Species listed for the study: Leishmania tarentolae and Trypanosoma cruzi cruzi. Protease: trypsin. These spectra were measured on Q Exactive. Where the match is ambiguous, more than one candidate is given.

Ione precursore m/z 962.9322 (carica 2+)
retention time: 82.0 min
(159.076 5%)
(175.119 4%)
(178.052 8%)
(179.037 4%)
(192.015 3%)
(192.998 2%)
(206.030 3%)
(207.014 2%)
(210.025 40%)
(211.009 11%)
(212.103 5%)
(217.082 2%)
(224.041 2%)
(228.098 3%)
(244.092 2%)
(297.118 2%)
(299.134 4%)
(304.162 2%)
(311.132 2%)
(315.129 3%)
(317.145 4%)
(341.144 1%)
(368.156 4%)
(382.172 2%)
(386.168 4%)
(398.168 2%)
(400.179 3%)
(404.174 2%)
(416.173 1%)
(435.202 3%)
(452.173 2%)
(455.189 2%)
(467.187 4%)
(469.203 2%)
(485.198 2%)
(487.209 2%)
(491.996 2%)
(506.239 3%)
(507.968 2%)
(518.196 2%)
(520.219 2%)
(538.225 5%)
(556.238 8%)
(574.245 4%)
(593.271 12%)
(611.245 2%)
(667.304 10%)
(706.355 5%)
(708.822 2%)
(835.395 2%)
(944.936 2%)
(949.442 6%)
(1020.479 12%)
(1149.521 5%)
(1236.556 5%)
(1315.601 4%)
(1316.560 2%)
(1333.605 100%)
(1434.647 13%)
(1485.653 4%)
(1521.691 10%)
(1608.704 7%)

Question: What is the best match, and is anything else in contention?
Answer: ASASSSTPSEANEISAMER, probability 99%

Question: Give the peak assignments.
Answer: 175.119 y1+, 304.162 y2+, 435.202 y3+, 506.239 y4+, 593.271 y5+, 706.355 y6+, 835.395 y7+, 949.442 y8+, 1020.479 y9+, 1149.521 y10+, 1236.556 y11+, 1333.605 y12+, 667.304 y12++, 1434.647 y13+, 1521.691 y14+, 1608.704 y15+, 159.076 b2+, 317.145 b4+, 404.174 b5+, 1315.601 y12-H2O+, 708.822 y13-H2O++, 212.103 b3-H2O+, 299.134 b4-H2O+, 386.168 b5-H2O+, 574.245 b7-H2O+, 217.082 int(SE), 244.092 int(NE), 297.118 int(EAN-H2O), 315.129 int(EAN)

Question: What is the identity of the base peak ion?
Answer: The peak at m/z 1333.605 belongs to y12+, i.e. the last 12 residues (PSEANEISAMER), charge 1+.